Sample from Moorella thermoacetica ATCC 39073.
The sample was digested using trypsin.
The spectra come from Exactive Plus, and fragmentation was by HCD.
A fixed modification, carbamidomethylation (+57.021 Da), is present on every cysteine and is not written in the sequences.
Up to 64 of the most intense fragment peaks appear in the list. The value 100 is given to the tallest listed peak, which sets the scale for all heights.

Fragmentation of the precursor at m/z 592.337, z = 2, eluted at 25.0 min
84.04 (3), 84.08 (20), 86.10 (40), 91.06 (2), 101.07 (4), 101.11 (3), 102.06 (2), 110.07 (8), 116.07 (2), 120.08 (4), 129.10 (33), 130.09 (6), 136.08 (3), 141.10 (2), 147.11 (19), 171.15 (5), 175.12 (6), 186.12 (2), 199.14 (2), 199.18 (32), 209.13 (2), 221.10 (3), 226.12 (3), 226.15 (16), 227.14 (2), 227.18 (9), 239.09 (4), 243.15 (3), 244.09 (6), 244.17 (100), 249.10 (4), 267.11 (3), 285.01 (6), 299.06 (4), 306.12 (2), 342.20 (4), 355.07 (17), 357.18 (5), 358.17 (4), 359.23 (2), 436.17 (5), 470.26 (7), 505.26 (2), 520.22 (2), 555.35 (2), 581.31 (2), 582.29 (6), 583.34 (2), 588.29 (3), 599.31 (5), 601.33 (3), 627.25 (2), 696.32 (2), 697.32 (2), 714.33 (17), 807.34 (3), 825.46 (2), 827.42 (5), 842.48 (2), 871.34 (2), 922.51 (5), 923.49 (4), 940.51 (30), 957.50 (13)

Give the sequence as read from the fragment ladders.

Charge 2+ and m/z 592.337 put the neutral mass of the precursor at 1182.659 Da.

The y ions, taken from the C-terminus, build up from water plus a proton (19.018):
y1 147.11: +128.09 = K
y2 244.17: +97.06 = P
y 601.33: +357.16 = a gap, not read here
y 842.48: +241.15 = maybe L/I + Q; order not shown
y 957.50: +115.02 = D
Delta (MH+ - last y): 226.17 = a gap consistent with L/I + L/I

The b ladder begins at 1.007 (a proton) and is read from the N-terminus:
b2 227.18: +226.17 = a gap consistent with L/I + L/I
b3 342.20: +115.02 = D
b4 470.26: +128.06 = Q
b5 583.34: +113.08 = L/I
b 940.51: +357.17 = a gap, not read here
Interval from the last b ion to the full peptide (MH+ less H2O): 225.15 = maybe K + P; order not shown

These steps get as far as {226.17}DQL{357.17}PK, leaving the gaps open. L stands for leucine or isoleucine, which have the same mass.

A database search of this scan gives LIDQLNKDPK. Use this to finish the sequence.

226.17 Da is LI, whose residues add up to 226.168.
357.17 Da is NKD, whose residues add up to 357.165.
The whole peptide comes to 1182.661 Da, against 1182.659 measured.

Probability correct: 0.99
Annotated peaks: y(2) at 244.17; immonium L/I at 86.10; y(1)-H2O at 129.10; a(2) at 199.18; b(8) at 940.51; immonium K-NH3 at 84.08; y(1) at 147.11; y(2)-H2O at 226.15; y(8) at 957.50; b(2) at 227.18; b(4) at 470.26; internal DQ at 244.09; y(1)-NH3 at 130.09; internal IDQ at 357.18; b(8)-H2O at 922.51; internal NKD at 358.17; b(8)-NH3 at 923.49; b(3) at 342.20; immonium Q at 101.07; immonium K at 101.11; immonium Q-NH3 at 84.04; internal NK at 243.15; y(5) at 601.33; b(5) at 583.34; y(7) at 842.48; a(5) at 555.35; y(2)-NH3 at 227.14